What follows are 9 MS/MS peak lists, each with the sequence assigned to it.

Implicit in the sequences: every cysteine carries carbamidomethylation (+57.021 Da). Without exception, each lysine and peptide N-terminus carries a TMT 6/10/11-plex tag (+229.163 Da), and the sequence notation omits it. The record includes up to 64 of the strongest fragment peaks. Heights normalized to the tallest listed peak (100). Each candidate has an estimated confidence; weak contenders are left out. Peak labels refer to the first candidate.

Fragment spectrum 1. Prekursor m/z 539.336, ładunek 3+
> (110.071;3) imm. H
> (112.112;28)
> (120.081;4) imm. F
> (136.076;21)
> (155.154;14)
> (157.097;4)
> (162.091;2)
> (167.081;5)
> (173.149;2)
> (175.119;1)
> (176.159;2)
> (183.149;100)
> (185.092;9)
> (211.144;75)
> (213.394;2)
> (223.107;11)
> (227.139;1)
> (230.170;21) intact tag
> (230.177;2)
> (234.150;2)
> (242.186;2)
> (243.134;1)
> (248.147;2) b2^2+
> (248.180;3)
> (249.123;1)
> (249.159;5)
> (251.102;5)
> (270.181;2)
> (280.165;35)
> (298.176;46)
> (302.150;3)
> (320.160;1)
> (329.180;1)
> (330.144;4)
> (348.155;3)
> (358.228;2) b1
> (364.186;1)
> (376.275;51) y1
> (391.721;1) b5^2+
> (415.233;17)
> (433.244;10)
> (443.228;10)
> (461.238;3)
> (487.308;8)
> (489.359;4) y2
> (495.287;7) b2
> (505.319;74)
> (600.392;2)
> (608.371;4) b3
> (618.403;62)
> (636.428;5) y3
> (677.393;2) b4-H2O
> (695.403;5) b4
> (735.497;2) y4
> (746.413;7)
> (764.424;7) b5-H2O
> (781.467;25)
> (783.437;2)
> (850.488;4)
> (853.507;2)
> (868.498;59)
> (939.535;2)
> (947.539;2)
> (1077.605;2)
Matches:
#1 QHLSSVVFIK (prob. 0.90)
Calculated monoisotopic mass: 1614.9863 Da
Bond coverage: 9 of 9
Order not shown by the fragments: none

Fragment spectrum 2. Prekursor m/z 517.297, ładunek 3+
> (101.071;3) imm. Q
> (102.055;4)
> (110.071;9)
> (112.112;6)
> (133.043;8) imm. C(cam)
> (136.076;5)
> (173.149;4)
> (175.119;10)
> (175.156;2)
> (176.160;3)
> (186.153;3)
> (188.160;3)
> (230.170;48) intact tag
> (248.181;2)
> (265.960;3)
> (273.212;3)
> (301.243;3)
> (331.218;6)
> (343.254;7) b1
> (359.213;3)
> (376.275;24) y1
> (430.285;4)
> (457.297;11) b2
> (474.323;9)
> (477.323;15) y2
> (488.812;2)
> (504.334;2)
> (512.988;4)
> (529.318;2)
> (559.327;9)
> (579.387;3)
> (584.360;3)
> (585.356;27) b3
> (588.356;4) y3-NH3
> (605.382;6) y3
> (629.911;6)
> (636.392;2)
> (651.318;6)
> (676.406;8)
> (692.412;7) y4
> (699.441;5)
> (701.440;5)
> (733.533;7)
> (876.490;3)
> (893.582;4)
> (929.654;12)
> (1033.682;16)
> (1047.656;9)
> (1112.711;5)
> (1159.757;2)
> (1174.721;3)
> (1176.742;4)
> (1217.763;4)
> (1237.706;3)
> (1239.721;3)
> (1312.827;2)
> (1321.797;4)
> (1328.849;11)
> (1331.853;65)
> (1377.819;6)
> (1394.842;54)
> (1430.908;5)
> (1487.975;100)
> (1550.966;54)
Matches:
#1 INQLCSQTK (prob. 0.90)
Calculated monoisotopic mass: 1548.8700 Da
Bond coverage: 7 of 8
Order not shown by the fragments: L4-C5

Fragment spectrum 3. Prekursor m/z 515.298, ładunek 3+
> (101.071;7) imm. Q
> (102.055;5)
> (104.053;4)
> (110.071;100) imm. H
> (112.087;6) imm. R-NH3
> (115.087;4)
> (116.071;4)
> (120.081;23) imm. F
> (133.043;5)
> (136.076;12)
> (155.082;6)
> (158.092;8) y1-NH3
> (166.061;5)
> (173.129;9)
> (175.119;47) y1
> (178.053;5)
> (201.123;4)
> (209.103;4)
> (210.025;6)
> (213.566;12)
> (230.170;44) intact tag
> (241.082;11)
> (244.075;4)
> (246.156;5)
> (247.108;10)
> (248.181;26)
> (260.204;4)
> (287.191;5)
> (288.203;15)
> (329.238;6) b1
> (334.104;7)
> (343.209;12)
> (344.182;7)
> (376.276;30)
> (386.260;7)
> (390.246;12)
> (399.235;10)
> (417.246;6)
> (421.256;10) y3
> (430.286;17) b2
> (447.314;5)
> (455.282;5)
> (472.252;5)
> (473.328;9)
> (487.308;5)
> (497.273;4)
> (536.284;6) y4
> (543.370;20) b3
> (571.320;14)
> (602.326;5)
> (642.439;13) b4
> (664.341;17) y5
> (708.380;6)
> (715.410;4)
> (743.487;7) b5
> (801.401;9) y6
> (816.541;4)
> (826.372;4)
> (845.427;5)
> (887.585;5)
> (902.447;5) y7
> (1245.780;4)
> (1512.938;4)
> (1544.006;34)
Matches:
#1 VTIVTHQDVFR (prob. 0.99)
Calculated monoisotopic mass: 1542.8721 Da
Bond coverage: 9 of 10
Order not shown by the fragments: V9-F10

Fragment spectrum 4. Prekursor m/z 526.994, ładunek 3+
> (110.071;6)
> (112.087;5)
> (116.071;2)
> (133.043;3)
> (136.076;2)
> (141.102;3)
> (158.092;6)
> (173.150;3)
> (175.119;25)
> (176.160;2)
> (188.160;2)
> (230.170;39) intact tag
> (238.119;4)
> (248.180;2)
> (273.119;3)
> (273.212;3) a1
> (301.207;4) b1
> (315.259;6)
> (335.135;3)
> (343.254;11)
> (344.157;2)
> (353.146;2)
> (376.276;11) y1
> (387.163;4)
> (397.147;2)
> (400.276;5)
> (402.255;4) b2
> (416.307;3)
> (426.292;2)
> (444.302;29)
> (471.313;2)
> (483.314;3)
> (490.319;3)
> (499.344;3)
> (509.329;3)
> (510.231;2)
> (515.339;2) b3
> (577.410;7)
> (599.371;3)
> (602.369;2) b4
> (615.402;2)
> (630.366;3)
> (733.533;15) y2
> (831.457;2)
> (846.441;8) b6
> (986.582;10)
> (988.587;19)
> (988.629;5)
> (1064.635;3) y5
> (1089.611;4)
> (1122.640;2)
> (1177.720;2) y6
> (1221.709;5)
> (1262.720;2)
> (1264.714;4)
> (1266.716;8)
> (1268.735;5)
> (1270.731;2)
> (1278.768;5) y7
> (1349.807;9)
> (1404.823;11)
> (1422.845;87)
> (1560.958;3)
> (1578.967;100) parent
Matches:
#1 ATLSEDKK (prob. 0.90)
Calculated monoisotopic mass: 1577.9597 Da
Bond coverage: 6 of 7
Order not shown by the fragments: E5-D6

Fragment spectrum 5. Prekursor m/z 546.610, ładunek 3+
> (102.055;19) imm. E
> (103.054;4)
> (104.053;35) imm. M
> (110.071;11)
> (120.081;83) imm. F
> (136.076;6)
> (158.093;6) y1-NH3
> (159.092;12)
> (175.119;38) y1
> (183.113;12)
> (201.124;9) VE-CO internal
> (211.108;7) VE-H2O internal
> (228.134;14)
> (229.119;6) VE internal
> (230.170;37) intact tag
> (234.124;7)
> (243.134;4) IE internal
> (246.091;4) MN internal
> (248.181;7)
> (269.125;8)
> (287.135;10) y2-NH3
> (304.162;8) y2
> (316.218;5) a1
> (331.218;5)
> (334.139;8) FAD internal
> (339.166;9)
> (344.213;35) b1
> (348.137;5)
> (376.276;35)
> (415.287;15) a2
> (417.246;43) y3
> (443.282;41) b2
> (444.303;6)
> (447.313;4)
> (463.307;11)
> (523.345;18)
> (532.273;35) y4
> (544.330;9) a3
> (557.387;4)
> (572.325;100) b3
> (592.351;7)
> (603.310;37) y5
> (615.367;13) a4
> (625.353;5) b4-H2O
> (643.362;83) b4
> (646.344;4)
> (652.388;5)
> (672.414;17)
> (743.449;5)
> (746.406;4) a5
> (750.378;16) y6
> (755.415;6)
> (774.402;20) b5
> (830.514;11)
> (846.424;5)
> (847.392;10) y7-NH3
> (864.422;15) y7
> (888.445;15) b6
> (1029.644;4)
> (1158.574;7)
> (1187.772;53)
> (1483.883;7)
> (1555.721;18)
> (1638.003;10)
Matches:
#1 NVEAMNFADIER (prob. 0.99)
Calculated monoisotopic mass: 1636.8082 Da
Bond coverage: 11 of 11
Order not shown by the fragments: none

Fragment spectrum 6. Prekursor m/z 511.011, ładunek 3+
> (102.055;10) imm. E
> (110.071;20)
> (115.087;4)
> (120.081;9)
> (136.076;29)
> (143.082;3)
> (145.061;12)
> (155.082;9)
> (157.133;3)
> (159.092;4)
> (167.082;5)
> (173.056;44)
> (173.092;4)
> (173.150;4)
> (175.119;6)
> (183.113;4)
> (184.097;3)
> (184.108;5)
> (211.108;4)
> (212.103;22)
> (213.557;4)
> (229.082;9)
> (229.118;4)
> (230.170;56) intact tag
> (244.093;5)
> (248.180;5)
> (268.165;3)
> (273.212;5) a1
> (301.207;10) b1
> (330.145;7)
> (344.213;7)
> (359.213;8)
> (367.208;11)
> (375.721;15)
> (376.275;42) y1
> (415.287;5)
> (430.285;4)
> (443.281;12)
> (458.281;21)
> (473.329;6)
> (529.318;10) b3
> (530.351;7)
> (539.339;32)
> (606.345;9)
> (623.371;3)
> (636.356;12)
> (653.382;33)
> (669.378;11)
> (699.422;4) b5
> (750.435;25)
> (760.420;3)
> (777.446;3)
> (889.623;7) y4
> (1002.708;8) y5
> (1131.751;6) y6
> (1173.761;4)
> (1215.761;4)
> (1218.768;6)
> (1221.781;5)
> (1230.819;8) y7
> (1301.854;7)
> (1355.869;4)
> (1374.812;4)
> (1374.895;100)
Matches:
#1 AVEIGVKK (prob. 0.90)
Calculated monoisotopic mass: 1530.0113 Da
Bond coverage: 6 of 7
Order not shown by the fragments: V6-K7

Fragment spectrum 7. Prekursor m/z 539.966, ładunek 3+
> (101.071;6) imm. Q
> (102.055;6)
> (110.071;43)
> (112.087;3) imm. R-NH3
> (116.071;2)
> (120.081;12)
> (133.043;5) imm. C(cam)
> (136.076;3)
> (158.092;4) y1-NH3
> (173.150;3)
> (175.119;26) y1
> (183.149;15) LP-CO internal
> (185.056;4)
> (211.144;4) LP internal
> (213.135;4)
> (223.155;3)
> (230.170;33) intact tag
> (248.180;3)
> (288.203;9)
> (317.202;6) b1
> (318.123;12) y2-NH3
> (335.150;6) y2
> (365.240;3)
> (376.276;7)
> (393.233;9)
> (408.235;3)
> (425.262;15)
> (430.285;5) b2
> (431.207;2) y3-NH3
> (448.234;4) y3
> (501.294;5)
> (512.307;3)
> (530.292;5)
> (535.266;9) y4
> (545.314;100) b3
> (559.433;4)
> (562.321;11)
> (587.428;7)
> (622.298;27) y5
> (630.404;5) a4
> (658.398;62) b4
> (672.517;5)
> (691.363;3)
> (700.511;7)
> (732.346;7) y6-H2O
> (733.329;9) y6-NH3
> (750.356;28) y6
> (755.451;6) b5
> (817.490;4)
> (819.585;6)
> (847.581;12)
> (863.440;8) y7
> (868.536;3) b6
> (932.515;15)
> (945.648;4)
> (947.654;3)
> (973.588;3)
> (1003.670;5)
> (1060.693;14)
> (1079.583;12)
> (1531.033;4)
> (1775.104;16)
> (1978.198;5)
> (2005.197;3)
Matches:
#1 SIDLPIQSSLCR (prob. 0.99)
Calculated monoisotopic mass: 1616.8759 Da
Bond coverage: 11 of 11
Order not shown by the fragments: none

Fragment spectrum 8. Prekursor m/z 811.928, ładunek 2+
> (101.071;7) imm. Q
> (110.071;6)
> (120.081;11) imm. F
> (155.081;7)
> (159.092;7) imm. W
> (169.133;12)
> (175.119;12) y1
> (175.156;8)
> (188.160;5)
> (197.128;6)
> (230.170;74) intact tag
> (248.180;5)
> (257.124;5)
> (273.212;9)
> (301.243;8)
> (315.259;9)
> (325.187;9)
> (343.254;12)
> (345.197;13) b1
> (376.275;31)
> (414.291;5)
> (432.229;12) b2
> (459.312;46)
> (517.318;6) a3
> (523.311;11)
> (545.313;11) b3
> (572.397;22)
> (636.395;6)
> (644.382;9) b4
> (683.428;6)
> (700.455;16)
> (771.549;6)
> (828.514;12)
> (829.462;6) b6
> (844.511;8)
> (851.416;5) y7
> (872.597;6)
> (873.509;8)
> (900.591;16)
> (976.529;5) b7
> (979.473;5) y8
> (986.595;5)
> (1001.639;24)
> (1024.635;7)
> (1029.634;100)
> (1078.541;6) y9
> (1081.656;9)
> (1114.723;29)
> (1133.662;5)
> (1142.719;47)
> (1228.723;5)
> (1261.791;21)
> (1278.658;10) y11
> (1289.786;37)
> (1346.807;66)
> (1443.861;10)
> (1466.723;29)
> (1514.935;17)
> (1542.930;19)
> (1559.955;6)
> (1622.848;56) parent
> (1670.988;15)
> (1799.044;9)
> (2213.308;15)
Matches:
#1 DSIVQGFQWGTR (prob. 0.90)
Calculated monoisotopic mass: 1621.8415 Da
Bond coverage: 8 of 11
Order not shown by the fragments: Q8-T11

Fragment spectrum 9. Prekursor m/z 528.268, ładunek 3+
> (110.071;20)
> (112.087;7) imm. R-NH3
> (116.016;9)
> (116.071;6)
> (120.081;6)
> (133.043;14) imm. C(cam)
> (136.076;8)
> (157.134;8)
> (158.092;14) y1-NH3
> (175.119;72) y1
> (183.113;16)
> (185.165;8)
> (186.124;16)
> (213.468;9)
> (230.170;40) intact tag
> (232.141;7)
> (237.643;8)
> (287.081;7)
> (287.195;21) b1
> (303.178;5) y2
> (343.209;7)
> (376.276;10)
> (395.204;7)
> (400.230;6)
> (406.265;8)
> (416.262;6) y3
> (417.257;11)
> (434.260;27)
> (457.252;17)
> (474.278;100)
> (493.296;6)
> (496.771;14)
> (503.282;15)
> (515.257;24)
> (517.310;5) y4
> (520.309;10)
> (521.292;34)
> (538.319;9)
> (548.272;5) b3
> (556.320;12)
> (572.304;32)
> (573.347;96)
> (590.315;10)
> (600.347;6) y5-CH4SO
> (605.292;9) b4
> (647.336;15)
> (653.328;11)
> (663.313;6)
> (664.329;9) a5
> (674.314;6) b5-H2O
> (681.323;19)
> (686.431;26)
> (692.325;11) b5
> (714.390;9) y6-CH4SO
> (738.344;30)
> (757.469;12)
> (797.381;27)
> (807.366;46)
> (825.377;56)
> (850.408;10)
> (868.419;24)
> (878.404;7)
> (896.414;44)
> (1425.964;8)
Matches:
#1 GCTGSLNM[Oxidation]TLQR (prob. 0.90)
Calculated monoisotopic mass: 1581.7806 Da
Bond coverage: 8 of 11
Order not shown by the fragments: C2-T3, L6-M8

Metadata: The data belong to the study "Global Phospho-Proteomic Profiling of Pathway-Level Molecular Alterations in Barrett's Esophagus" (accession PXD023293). Sample species: Homo sapiens. enzyme=trypsin. Recorded on Q Exactive HF-X. Fragment peaks have been charge-reduced to 1+ wherever their charge could be determined.